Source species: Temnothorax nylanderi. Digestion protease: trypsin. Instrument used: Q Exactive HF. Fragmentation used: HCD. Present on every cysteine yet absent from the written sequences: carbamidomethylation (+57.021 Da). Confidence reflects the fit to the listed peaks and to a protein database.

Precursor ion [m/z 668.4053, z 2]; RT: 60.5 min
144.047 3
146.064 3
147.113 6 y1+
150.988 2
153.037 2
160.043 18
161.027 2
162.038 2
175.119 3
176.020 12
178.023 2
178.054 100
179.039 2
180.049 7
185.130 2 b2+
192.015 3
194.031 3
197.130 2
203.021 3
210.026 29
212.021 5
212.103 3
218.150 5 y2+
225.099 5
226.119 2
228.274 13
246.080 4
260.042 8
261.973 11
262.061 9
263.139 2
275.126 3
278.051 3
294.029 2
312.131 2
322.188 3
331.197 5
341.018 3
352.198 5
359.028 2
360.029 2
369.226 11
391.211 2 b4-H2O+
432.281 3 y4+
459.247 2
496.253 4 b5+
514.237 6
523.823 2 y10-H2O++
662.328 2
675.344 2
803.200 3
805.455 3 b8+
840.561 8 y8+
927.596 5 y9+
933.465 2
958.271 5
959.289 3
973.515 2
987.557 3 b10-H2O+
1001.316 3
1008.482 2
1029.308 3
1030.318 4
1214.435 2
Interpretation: IASHSPLVVTIAK
Conf.: fairly high
Not ruled out: -
Formula: C61H106N16O17
Calculated mass: 1334.7922 Da
Share of listed intensity explained: 11%
Cleavages seen: 7 of 12
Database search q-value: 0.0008
Order not shown by the fragments: I1-A2, S3-H4, P6-V8, T10-I11